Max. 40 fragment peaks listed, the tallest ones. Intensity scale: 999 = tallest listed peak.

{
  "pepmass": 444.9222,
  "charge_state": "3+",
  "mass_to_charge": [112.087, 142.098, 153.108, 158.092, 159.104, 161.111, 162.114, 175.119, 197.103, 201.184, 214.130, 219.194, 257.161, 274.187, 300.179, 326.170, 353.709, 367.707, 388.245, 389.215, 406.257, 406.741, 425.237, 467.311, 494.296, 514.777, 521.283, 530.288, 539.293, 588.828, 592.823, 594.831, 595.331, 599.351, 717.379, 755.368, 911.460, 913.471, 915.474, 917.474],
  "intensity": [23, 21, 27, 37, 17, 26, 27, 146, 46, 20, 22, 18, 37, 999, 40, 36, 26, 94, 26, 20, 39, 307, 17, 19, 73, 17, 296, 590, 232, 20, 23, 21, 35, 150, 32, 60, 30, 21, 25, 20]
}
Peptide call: [+304.2054]-TDGRPLN[+0.9840]VR (high, 99%)
Modified residues: an iTRAQ 8-plex tag on the N-terminus and deamidation on N7
Chemical formula: C49[13C]7H97N18[15N]O18
Intensity explained: 77%
Bond coverage: 6 of 8
Protein match: Uncharacterized protein (PTTT1_LOCUS37588, A0A8J9X4X0)
Protein's organism: Phaeodactylum tricornutum
Neutral mass: 1331.745 Da
Peak identities:
mz,ion
112.087,imm R-NH3
158.092,y1-NH3
175.119,y1
214.130,int(GR)
257.161,y2-NH3
274.187,y2
300.179,y5^2+
326.170,int(PLN[+0.9840])
367.707,b4^2+
389.215,y3
406.257,b1
406.741,y7^2+
425.237,int(PLN[+0.9840]V)
521.283,b2
530.288,b7^2+
599.351,y5
717.379,b4-NH3

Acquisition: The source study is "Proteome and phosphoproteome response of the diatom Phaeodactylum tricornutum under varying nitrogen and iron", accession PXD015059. Sample source (organism): Phaeodactylum tricornutum. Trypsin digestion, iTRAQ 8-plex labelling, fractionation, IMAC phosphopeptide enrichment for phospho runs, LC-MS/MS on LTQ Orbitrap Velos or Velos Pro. Experimental condition: material: cells. Cleavage enzyme: trypsin. Note that the instrument was LTQ Orbitrap Velos.